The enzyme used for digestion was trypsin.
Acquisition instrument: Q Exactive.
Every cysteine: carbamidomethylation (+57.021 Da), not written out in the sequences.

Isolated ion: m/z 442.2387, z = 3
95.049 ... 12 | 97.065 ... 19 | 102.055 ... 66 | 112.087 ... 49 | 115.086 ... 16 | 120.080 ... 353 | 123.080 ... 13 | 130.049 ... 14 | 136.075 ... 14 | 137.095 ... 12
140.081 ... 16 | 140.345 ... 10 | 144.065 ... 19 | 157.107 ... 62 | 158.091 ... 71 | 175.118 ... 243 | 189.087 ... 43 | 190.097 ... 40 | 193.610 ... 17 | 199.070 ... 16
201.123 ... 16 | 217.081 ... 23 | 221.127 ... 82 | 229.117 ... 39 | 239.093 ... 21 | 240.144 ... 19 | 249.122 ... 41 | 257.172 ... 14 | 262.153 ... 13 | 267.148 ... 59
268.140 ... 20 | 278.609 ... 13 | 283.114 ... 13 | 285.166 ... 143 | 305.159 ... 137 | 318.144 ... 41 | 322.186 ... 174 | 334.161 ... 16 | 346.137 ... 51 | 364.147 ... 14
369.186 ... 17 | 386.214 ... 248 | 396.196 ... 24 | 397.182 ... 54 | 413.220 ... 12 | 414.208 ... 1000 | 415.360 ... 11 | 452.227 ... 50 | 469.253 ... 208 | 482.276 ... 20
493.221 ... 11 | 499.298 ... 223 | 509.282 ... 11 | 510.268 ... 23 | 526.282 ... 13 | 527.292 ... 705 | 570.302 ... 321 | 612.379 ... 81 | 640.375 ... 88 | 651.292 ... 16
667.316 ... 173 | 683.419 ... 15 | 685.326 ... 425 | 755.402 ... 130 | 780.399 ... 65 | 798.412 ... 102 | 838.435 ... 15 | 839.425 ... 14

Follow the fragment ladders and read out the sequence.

For precursor m/z 442.2387 and charge 3+: neutral mass 1323.694 Da.

Series: y; read from: C-terminus; start: water plus a proton (19.018):
y1 175.118: +156.100 = R
y2 322.186: +147.068 = F
y3 469.253: +147.067 = F
y4 570.302: +101.049 = T
y5 685.326: +115.024 = D
y6 798.412: +113.086 = L/I
MH+ minus the last y ion: 526.29 = an unassigned stretch

The b-ion series, read from the N-terminus, with a start of 1.007 (one proton):
b2 285.166: +284.159 = a mass that would fit Q + R
b3 414.208: +129.042 = E
b4 527.292: +113.084 = L/I
b5 640.375: +113.083 = L/I
b6 755.402: +115.027 = D

Reading, N- to C-terminus: (284.159 Da)ELLDTFFR (unresolved stretches are given as masses). Mass does not tell L from I, so L stands for either.

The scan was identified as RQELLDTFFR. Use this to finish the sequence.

Gap 284.159 -> RQ (284.160)
Whole peptide: calculated 1323.694 Da, measured 1323.694.

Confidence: 0.99
Identified fragments: 102.06 imm(E); 112.09 imm(R-17); 120.08 imm(F); 157.11 y1-18; 158.09 y1-17; 175.12 y1; 189.09 int(DT-28); 199.07 int(DT-18); 201.12 int(LD-28); 217.08 int(DT); 221.13 int(TF-28); 229.12 int(LD); 249.12 int(TF); 257.17 a2; 268.14 b2-17; 285.17 b2; 305.16 y2-17; 322.19 y2; 334.16 y5-18^2; 346.14 int(DTF-18); 364.15 int(DTF); 386.21 a3; 396.20 b3-18; 397.18 b3-17; 414.21 b3; 452.23 y3-17; 469.25 y3; 499.30 a4; 509.28 b4-18; 510.27 b4-17; 527.29 b4; 570.30 y4; 612.38 a5; 640.38 b5; 667.32 y5-18; 685.33 y5; 755.40 b6; 780.40 y6-18; 798.41 y6; 838.44 b7-18; 839.43 b7-17